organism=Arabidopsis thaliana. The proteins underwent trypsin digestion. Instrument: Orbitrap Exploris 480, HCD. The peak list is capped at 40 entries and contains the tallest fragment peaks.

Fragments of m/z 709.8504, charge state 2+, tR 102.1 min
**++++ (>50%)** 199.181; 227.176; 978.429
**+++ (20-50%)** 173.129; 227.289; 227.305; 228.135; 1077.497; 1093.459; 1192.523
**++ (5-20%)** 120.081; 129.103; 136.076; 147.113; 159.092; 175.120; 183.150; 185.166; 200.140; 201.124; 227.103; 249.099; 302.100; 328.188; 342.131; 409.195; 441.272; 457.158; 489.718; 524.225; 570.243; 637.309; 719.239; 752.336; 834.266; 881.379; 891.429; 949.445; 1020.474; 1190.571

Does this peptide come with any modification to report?
Yes, it bears methylthio (MMTS) blocking on C10.

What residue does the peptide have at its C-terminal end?
K (lysine).

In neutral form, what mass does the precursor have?
1417.686 Da, which is the difference m/z − 1.00728 multiplied by 2.

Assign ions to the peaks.
y1-H2O (129.103); y1 (147.113); a2 (199.181); PE internal (227.103); b2 (227.176); LVD internal (328.188); DPE internal (342.131); y3 (409.195); b4 (441.272); DPED internal (457.158); y8++ (489.718); y4 (524.225); PEDID internal (570.243); y5 (637.309); PEDIDC(mmts) internal (719.239); y6 (752.336); y7 (881.379); y8 (978.429); y9 (1093.459); y10 (1192.523)

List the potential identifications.
LLVDPEDIDC(mmts)LK - 0.99

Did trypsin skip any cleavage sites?
No missed cleavages.

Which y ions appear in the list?
y1, y3, y4, y5, y6, y7, y8, y9 and y10.